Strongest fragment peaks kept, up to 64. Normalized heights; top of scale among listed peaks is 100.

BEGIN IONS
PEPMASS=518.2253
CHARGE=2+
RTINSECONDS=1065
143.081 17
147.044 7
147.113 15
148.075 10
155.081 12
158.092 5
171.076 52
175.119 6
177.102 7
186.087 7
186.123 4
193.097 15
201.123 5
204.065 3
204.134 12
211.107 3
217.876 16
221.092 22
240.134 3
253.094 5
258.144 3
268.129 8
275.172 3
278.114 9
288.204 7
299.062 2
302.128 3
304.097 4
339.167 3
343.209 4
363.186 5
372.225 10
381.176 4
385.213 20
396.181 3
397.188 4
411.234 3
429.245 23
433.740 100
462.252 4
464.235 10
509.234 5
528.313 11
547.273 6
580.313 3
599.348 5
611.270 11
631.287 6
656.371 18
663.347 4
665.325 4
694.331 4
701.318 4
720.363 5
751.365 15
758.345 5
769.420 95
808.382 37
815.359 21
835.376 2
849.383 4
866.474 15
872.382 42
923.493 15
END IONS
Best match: YGGFM(+15.99)TSEK (0.99)
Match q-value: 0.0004
From protein: Pro-opiomelanocortin (POMC, P01190)
Position in protein: 235-243
Protein's organism: Bos taurus
Neutral mass: 1034.436 Da
Ions assigned: y1 at 147.113 | y3 at 363.186 | y4 at 464.235 | y5 at 611.270 | y6 at 758.345 | y7 at 815.359 | y8 at 872.382 | b2 at 221.092 | b3 at 278.114 | y2-H2O at 258.144 | y5-CH4SO at 547.273 | y7-CH4SO at 751.365 | y8-CH4SO at 808.382 | a2 at 193.097

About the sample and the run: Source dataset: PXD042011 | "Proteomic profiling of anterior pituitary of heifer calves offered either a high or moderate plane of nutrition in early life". The sample is from Bos taurus. Sample details: material: anterior pituitary; time: 21 weeks of age. Peptides were generated by digestion with trypsin. Tandem mass spectra were obtained on Q Exactive HF by means of HCD fragmentation.